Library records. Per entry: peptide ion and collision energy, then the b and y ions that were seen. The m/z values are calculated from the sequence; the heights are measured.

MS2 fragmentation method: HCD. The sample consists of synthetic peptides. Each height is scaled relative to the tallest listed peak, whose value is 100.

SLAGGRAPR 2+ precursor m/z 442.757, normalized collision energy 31
(175.119, 55) (y(1)+)|(201.123, 100) (b(2)+)|(272.172, 22) (y(2)+)|(307.174, 10) (b(7)++)|(307.180, 10) (y(6)++)|(342.699, 21) (y(7)++)|
(343.209, 18) (y(3)+)|(399.241, 18) (y(8)++)|(542.305, 17) (b(6)+)|(613.342, 38) (b(7)+)|(613.353, 38) (y(6)+)|(684.390, 49) (y(7)+)|
(710.394, 7) (b(8)+)

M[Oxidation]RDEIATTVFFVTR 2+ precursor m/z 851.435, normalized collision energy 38
(175.119, 100) (y(1)+)|(276.167, 16) (y(2)+)|(669.372, 16) (y(5)+)|(768.440, 15) (y(6)+)|(777.917, 33) (y(13)++)|(869.488, 21) (y(7)+)|
(970.536, 38) (y(8)+)|(1041.573, 44) (y(9)+)|(1154.657, 31) (y(10)+)|(1180.567, 11) (b(10)+)|(1283.699, 19) (y(11)+)|(1398.726, 28) (y(12)+)

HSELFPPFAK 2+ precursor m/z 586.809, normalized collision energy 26
(147.113, 22) (y(1)+)|(218.150, 29) (y(2)+)|(225.098, 63) (b(2)+)|(280.166, 2) (y(5)++)|(307.650, 1) (b(5)++)|(354.141, 17) (b(3)+)|
(356.177, 30) (b(6)++)|(365.218, 7) (y(3)+)|(404.703, 17) (b(7)++)|(462.271, 15) (y(4)+)|(467.225, 24) (b(4)+)|(478.237, 3) (b(8)++)|
(559.324, 100) (y(5)+)|(614.293, 71) (b(5)+)|(706.392, 28) (y(6)+)|(711.346, 8) (b(6)+)|(808.399, 2) (b(7)+)|(819.476, 19) (y(7)+)|
(948.519, 54) (y(8)+)|(955.467, 18) (b(8)+)|(1026.504, 17) (b(9)+)|(1035.551, 79) (y(9)+)

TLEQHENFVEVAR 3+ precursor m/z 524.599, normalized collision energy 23
(175.119, 2) (y(1)+)|(215.139, 23) (b(2)+)|(237.637, 1) (y(4)++)|(246.156, 3) (y(2)+)|(287.171, 4) (y(5)++)|(305.153, 1) (b(5)++)|
(344.182, 2) (b(3)+)|(345.224, 8) (y(3)+)|(360.706, 1) (y(6)++)|(369.674, 1) (b(6)++)|(426.696, 4) (b(7)++)|(474.267, 50) (y(4)+)|
(482.248, 1) (y(8)++)|(500.230, 13) (b(8)++)|(549.764, 5) (b(9)++)|(550.778, 10) (y(9)++)|(573.336, 17) (y(5)+)|(609.299, 1) (b(5)+)|
(614.286, 2) (b(10)++)|(614.807, 7) (y(10)++)|(679.328, 100) (y(11)++)|(720.404, 4) (y(6)+)|(735.870, 13) (y(12)++)|(738.342, 1) (b(6)+)|
(834.447, 2) (y(7)+)|(852.385, 4) (b(7)+)|(963.489, 2) (y(8)+)|(999.453, 11) (b(8)+)|(1098.521, 1) (b(9)+)|(1100.548, 1) (y(9)+)|
(1227.564, 1) (b(10)+)

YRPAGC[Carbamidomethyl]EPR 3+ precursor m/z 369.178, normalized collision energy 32
(136.589, 4) (y(2)++)|(175.119, 30) (y(1)+)|(244.634, 1) (b(4)++)|(272.172, 100) (y(2)+)|(273.145, 3) (b(5)++)|(281.126, 2) (y(4)++)|
(320.172, 26) (b(2)+)|(353.160, 1) (b(6)++)|(393.682, 1) (y(7)++)|(401.214, 12) (y(3)+)|(417.224, 2) (b(3)+)|(471.732, 8) (y(8)++)|
(488.262, 9) (b(4)+)|(545.283, 24) (b(5)+)|(561.245, 13) (y(4)+)|(618.266, 11) (y(5)+)|(689.304, 7) (y(6)+)|(705.314, 5) (b(6)+)|
(786.356, 1) (y(7)+)|(834.356, 1) (b(7)+)

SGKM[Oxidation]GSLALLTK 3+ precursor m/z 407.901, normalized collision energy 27
(145.061, 4) (b(2)+)|(147.113, 21) (y(1)+)|(210.599, 1) (b(4)++)|(237.668, 8) (y(4)++)|(239.110, 2) (b(5)++)|(248.160, 59) (y(2)+)|
(273.156, 4) (b(3)+)|(273.186, 3) (y(5)++)|(282.626, 14) (b(6)++)|(329.729, 2) (y(6)++)|(339.168, 6) (b(7)++)|(361.245, 60) (y(3)+)|
(374.687, 4) (b(8)++)|(420.191, 4) (b(4)+)|(431.229, 2) (b(9)++)|(474.329, 64) (y(4)+)|(475.273, 1) (y(9)++)|(477.213, 8) (b(5)+)|
(539.320, 6) (y(10)++)|(545.366, 100) (y(5)+)|(564.245, 30) (b(6)+)|(567.831, 13) (y(11)++)|(658.450, 23) (y(6)+)|(677.329, 15) (b(7)+)|
(745.482, 2) (y(7)+)|(748.366, 12) (b(8)+)|(802.503, 3) (y(8)+)|(861.450, 3) (b(9)+)|(949.539, 3) (y(9)+)

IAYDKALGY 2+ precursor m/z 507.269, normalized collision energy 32
(182.081, 34) (y(1)+)|(185.128, 100) (b(2)+)|(239.103, 33) (y(2)+)|(348.192, 3) (b(3)+)|(352.187, 4) (y(3)+)|(415.208, 7) (y(7)++)|
(423.224, 4) (y(4)+)|(450.727, 1) (y(8)++)|(463.219, 5) (b(4)+)|(551.319, 27) (y(5)+)|(591.314, 67) (b(5)+)|(662.351, 52) (b(6)+)|
(666.346, 41) (y(6)+)|(775.435, 6) (b(7)+)|(829.409, 89) (y(7)+)|(832.456, 4) (b(8)+)|(900.446, 59) (y(8)+)

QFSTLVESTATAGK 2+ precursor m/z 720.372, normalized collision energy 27
(147.113, 4) (y(1)+)|(204.134, 10) (y(2)+)|(275.171, 9) (y(3)+)|(276.134, 27) (b(2)+)|(363.166, 11) (b(3)+)|(376.219, 11) (y(4)+)|
(447.256, 8) (y(5)+)|(464.214, 4) (b(4)+)|(548.304, 9) (y(6)+)|(577.298, 5) (b(5)+)|(635.336, 30) (y(7)+)|(676.366, 3) (b(6)+)|
(764.378, 80) (y(8)+)|(863.447, 100) (y(9)+)|(976.531, 27) (y(10)+)|(1077.579, 19) (y(11)+)|(1164.611, 56) (y(12)+)|(1311.679, 4) (y(13)+)

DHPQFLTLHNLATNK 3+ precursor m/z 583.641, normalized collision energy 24
(147.113, 9) (y(1)+)|(253.093, 55) (b(2)+)|(261.156, 3) (y(2)+)|(362.203, 2) (y(3)+)|(399.217, 6) (y(7)++)|(420.206, 2) (b(7)++)|
(433.241, 3) (y(4)+)|(455.759, 2) (y(8)++)|(602.299, 4) (b(10)++)|(625.273, 2) (b(5)+)|(660.367, 10) (y(6)+)|(694.359, 4) (b(12)++)|
(748.915, 100) (y(13)++)|(797.426, 10) (y(7)+)|(801.905, 2) (b(14)++)|(952.489, 5) (b(8)+)|(1011.558, 2) (y(9)+)|(1271.711, 2) (y(11)+)

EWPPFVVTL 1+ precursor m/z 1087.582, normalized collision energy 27
(316.129, 7) (b(2)+)|(413.182, 2) (b(3)+)|(675.408, 2) (y(6)+)|(756.372, 7) (b(6)+)|(772.460, 100) (y(7)+)|(855.440, 5) (b(7)+)

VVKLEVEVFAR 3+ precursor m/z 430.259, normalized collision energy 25
(175.119, 10) (y(1)+)|(197.116, 11) (y(3)++)|(199.144, 14) (b(2)+)|(246.156, 23) (y(2)+)|(246.650, 9) (y(4)++)|(285.186, 4) (b(5)++)|
(311.171, 1) (y(5)++)|(327.239, 2) (b(3)+)|(334.721, 4) (b(6)++)|(360.706, 1) (y(6)++)|(393.224, 100) (y(3)+)|(399.242, 8) (b(7)++)|
(440.323, 3) (b(4)+)|(448.776, 1) (b(8)++)|(481.769, 1) (y(8)++)|(492.293, 79) (y(4)+)|(545.816, 64) (y(9)++)|(569.366, 29) (b(5)+)|
(595.351, 39) (y(10)++)|(621.336, 43) (y(5)+)|(668.434, 18) (b(6)+)|(720.404, 8) (y(6)+)|(797.477, 29) (b(7)+)|(849.446, 10) (y(7)+)|
(896.545, 3) (b(8)+)|(962.531, 17) (y(8)+)

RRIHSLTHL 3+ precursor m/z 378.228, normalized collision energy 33
(132.102, 56) (y(1)+)|(269.161, 28) (y(2)+)|(325.696, 48) (b(5)++)|(382.238, 67) (b(6)++)|(432.762, 100) (b(7)++)|(501.291, 14) (b(8)++)

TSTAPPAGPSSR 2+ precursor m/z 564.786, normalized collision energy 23
(175.119, 1) (y(1)+)|(189.087, 5) (b(2)+)|(290.135, 6) (b(3)+)|(361.172, 30) (b(4)+)|(384.704, 100) (y(8)++)|(420.222, 8) (y(9)++)|
(446.236, 2) (y(4)+)|(458.225, 4) (b(5)+)|(470.746, 6) (y(10)++)|(503.257, 4) (y(5)+)|(514.262, 1) (y(11)++)|(555.277, 3) (b(6)+)|
(626.314, 3) (b(7)+)|(671.347, 10) (y(7)+)|(768.400, 89) (y(8)+)|(839.437, 6) (y(9)+)|(940.485, 6) (y(10)+)

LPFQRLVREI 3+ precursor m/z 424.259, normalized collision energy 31
(132.102, 4) (y(1)+)|(211.144, 2) (b(2)+)|(457.283, 18) (y(7)++)|(516.314, 2) (y(4)+)|(530.817, 72) (y(8)++)|(579.343, 100) (y(9)++)|
(629.398, 4) (y(5)+)